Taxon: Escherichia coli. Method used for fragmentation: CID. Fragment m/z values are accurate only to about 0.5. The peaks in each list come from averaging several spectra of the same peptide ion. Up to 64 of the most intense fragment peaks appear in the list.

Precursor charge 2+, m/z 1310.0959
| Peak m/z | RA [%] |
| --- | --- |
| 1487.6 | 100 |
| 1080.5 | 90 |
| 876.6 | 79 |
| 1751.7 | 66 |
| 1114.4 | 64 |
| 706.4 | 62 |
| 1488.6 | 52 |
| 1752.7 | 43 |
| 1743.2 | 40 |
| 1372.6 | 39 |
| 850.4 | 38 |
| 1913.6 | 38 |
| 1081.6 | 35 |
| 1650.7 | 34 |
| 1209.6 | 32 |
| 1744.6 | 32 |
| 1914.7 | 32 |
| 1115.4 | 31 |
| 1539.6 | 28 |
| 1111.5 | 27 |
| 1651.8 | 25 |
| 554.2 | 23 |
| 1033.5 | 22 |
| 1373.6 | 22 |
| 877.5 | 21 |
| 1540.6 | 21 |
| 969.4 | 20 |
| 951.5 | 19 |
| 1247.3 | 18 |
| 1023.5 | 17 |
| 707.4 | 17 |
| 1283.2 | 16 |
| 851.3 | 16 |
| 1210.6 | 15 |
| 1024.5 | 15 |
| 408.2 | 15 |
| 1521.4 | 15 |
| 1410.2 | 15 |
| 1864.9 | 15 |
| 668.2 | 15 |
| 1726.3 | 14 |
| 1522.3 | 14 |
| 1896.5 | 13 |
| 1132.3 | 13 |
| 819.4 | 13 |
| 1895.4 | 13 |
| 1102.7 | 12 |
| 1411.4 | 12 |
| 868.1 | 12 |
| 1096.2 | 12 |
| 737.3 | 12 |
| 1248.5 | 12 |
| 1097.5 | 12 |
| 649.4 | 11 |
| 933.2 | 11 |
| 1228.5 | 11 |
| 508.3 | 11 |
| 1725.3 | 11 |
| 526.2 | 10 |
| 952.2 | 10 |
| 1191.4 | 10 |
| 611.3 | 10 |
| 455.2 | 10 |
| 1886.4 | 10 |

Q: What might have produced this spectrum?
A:
1. Q[Gln->pyro-Glu]NGDGVGGSITYDYEGFGIGGAISSSK (prob. 0.99)

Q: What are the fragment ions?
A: {"y4": 408.2, "b5": 455.2, "a6": 526.2, "b6": 554.2, "b7": 611.3, "y7": 649.4, "b8": 668.2, "y8": 706.4, "y8 iso1": 707.4, "b9-H2O": 737.3, "y9": 819.4, "b10-H2O": 850.4, "y17^2 or y10": 876.6, "y18^2": 933.2, "b11-H2O": 951.5, "b11-NH3": 952.2, "b11": 969.4, "y11": 1023.5, "y21^2": 1033.5, "y12": 1080.5, "y12 iso1": 1081.6, "y23^2": 1111.5, "b12-H2O": 1114.4, "b12-H2O iso1": 1115.4, "b12": 1132.3, "y13": 1209.6, "y13 iso1": 1210.6, "y14": 1372.6, "y14 iso1": 1373.6, "y15": 1487.6, "y15 iso1": 1488.6, "b15": 1539.6, "b15 iso1": 1540.6, "y16": 1650.7, "y16 iso1": 1651.8, "y17": 1751.7, "y17 iso1": 1752.7, "y18": 1864.9}

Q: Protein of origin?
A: Outer membrane porin C (ompC, P06996), residues 196 to 222.

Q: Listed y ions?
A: y4, y7, y8, y9, y11, y12, y13, y14, y15, y16, y17, y18, y21 and y23.

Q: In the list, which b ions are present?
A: b5, b6, b7, b8, b11, b12 and b15.

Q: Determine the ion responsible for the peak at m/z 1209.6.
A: At m/z 1209.6: y13, corresponding to the last 13 residues (EGFGIGGAISSSK), charge 1+.